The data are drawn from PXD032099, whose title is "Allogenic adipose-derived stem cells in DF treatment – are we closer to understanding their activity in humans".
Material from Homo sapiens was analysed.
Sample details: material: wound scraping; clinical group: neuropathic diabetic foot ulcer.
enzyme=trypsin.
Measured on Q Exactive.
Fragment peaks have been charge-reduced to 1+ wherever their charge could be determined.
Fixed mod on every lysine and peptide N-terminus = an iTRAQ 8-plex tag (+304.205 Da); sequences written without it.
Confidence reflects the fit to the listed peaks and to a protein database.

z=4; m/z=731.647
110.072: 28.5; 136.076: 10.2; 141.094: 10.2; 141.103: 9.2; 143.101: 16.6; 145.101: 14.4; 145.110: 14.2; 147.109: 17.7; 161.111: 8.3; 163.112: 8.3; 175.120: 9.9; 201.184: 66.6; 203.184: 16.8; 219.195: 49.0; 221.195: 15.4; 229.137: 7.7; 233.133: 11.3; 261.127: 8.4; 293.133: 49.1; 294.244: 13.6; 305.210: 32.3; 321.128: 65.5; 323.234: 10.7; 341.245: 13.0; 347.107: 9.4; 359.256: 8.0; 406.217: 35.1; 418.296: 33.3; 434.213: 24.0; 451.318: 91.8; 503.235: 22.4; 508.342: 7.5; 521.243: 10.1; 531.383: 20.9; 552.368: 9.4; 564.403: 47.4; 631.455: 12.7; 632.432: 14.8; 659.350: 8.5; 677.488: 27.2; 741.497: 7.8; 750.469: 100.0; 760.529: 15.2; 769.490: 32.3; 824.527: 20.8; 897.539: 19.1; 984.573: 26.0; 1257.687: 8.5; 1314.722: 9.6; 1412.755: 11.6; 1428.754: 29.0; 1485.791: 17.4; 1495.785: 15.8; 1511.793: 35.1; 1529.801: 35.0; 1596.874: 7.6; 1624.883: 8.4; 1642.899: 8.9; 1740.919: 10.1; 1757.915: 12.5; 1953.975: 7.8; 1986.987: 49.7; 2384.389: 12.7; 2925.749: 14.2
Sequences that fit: {"IITHP(ox)NFNGNTLDNDIM(ox)LIK": 0.70}
Assignments: {"451.32": "y_1 +K", "564.40": "y_2 +I", "677.49": "y_3 +L", "824.53": "y_4 +M(ox)", "418.30": "b_1 +I", "531.38": "b_2 +I", "632.43": "b_3 +T", "769.49": "b_4 +H", "1257.69": "b_8", "1314.72": "b_9 +G", "1428.75": "b_10 +N", "1529.80": "b_11 +T", "1642.90": "b_12 +L", "1757.92": "b_13 +D", "1986.99": "b_15 +ND", "760.53": "y_4-CH4SO", "1511.79": "b_11-H2O", "1624.88": "b_12-H2O", "741.50": "a_4", "110.07": "Imm-H"}